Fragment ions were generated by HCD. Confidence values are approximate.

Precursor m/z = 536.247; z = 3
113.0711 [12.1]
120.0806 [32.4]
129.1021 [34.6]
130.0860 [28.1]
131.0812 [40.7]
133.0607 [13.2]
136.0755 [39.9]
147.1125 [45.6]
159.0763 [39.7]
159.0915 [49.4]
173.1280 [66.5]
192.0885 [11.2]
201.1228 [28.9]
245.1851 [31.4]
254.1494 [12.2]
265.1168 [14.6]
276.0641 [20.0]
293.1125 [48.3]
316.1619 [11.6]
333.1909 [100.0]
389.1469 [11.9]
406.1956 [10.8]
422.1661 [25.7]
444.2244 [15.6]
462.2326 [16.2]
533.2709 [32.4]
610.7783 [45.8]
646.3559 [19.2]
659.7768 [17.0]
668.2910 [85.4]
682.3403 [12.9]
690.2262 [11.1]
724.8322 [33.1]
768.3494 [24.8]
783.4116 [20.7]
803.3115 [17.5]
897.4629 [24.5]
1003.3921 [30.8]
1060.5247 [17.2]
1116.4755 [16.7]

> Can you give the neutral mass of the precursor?
The calculation (m/z − 1.00728) × 3 returns 1605.719 Da.

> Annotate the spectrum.
129.10 y1-H2O+ | 130.09 y1-NH3+ | 131.08 a2+ | 136.08 imm Y | 147.11 y1+ | 159.08 b2+ | 159.09 imm W | 173.13 int. SL-CO | 201.12 int. SL | 254.15 b3-H2O+ | 276.06 int. DC(cam) | 316.16 y2-NH3+ | 333.19 y2+ | 389.15 int. LDC(cam) | 444.22 y3-H2O+ | 462.23 y3+ | 533.27 y4+ | 610.78 y9++ | 646.36 y5+ | 659.78 y10-NH3++ | 668.29 y10++ | 724.83 y11++ | 768.35 y12++ | 783.41 y6+ | 897.46 y7+ | 1060.52 y8+

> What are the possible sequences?
ASLDC(cam)YNHLAEWK
ID confidence: 99%